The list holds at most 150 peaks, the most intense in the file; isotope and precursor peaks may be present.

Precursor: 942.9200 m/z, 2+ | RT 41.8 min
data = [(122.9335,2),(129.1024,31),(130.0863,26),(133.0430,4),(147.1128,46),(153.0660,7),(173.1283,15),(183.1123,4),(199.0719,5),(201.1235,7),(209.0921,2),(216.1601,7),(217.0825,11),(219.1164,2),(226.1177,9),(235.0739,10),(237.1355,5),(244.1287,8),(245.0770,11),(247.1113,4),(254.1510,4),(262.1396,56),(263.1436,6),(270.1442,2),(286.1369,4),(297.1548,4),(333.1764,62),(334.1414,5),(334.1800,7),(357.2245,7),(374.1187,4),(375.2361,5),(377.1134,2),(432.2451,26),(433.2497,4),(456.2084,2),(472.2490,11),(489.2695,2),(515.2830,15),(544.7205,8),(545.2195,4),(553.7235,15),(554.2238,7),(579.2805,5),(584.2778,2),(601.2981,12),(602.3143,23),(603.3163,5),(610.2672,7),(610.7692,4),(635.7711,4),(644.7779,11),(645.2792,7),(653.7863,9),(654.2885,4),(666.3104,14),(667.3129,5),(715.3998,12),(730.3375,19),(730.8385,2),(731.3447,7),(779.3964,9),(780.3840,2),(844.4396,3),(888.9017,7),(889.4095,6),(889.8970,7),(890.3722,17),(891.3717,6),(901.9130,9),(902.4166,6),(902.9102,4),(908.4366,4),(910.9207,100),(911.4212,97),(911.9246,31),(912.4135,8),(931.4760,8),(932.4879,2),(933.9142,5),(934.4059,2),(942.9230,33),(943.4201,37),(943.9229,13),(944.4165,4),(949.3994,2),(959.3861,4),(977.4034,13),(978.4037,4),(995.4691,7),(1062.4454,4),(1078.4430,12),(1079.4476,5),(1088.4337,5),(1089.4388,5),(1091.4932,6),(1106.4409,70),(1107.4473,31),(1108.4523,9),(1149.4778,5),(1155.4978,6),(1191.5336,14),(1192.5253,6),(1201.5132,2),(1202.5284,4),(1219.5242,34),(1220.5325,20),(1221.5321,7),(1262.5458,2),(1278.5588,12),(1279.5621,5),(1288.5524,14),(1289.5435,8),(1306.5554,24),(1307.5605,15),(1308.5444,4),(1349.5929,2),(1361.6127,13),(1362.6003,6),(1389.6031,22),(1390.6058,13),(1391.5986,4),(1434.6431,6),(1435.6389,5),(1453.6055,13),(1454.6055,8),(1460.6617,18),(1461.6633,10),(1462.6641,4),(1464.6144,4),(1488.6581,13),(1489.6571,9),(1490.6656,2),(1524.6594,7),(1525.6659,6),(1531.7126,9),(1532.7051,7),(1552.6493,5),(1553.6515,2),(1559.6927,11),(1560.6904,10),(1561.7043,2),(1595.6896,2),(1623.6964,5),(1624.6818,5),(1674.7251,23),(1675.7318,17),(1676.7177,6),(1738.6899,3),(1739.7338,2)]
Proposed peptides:
* TVRDEEC[+57.0215]SELSM[+15.9949]VADK (prob. 99%)
Chemical formula: C74H125N21O32S2
Theoretical neutral mass: 1883.8241 Da
Explained intensity: 85%
Backbone bonds with an ion: 14 of 15
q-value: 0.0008
Order not shown by the fragments: T1-V2
Identified fragments: 129.1024 [y1-H2O] | 130.0863 [y1-NH3] | 133.0430 [C(cam) immonium] | 147.1128 [y1] | 173.1283 [a2] | 183.1123 [b2-H2O] | 199.0719 [internal-SE-H2O] | 201.1235 [b2] | 217.0825 [internal-SE] | 219.1164 [internal-M[+15.9949]V-CO] | 235.0739 [internal-SM[+15.9949]] | 244.1287 [y2-H2O] | 245.0770 [internal-DE] | 247.1113 [internal-M[+15.9949]V] | 262.1396 [y2] | 263.1436 [y2 M+1] | 286.1369 [internal-VAD] | 333.1764 [y3] | 334.1414 [internal-SM[+15.9949]V] | 334.1800 [y3 M+1] | 357.2245 [b3] | 374.1187 [internal-DEE] | 377.1134 [internal-EC[+57.0215]S] | 432.2451 [y4] | 433.2497 [y4 M+1] | 472.2490 [b4] | 515.2830 [y5-CH4SO] | 544.7205 [b9-H2O^2] | 545.2195 [b9-H2O^2 M+1] | 553.7235 [b9^2] | 554.2238 [b9^2 M+1] | 579.2805 [y5] | 601.2981 [b5] | 602.3143 [y6-CH4SO] | 603.3163 [y6-CH4SO M+1] | 610.2672 [b10^2] | 610.7692 [b10^2 M+1] | 644.7779 [b11-H2O^2] | 645.2792 [b11-H2O^2 M+1] | 653.7863 [b11^2] | 654.2885 [b11^2 M+1] | 666.3104 [y6] | 667.3129 [y6 M+1] | 715.3998 [y7-CH4SO] | 730.3375 [b6] | 731.3447 [b6 M+1] | 779.3964 [y7] | 844.4396 [y8-CH4SO] | 890.3722 [b7] | 891.3717 [b7 M+1] | 908.4366 [y8] | 910.9207 [precursor-CH4SO^2] | 911.4212 [precursor-CH4SO^2 M+1] | 911.9246 [precursor-CH4SO^2 M+2] | 931.4760 [y9-CH4SO] | 933.9142 [precursor-H2O^2] | 942.9230 [precursor^2] | 943.4201 [precursor^2 M+1] | 943.9229 [precursor^2 M+2] | 944.4165 [precursor^2 M+3] | 949.3994 [a8] | 959.3861 [b8-H2O] | 977.4034 [b8] | 978.4037 [b8 M+1] | 995.4691 [y9] | 1078.4430 [a9] | 1079.4476 [a9 M+1] | 1088.4337 [b9-H2O] | 1089.4388 [b9-H2O M+1] | 1106.4409 [b9] | 1107.4473 [b9 M+1] | 1108.4523 [b9 M+2] | 1155.4978 [y10] | 1191.5336 [a10] | 1201.5132 [b10-H2O] | 1219.5242 [b10] | 1220.5325 [b10 M+1] | 1221.5321 [b10 M+2] | 1278.5588 [a11] | 1279.5621 [a11 M+1] | 1288.5524 [b11-H2O] | 1306.5554 [b11] | 1307.5605 [b11 M+1] | 1349.5929 [y12-CH4SO] | 1389.6031 [b12-CH4SO] | 1390.6058 [b12-CH4SO M+1] | 1391.5986 [b12-CH4SO M+2] | 1453.6055 [b12] | 1454.6055 [b12 M+1] | 1464.6144 [y13-CH4SO] | 1488.6581 [b13-CH4SO] | 1489.6571 [b13-CH4SO M+1] | 1490.6656 [b13-CH4SO M+2] | 1524.6594 [a13] | 1525.6659 [a13 M+1] | 1552.6493 [b13] | 1553.6515 [b13 M+1] | 1559.6927 [b14-CH4SO] | 1560.6904 [b14-CH4SO M+1] | 1561.7043 [b14-CH4SO M+2] | 1623.6964 [b14] | 1674.7251 [b15-CH4SO] | 1675.7318 [b15-CH4SO M+1]

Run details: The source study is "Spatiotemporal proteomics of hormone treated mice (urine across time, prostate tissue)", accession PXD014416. Origin (species): Mus musculus. Sample conditions: material: urine; treatment: untreated (before hormone pellet); time: 0 weeks. Proteins were subjected to digestion with trypsin. Instrument = Q Exactive; fragmentation = HCD.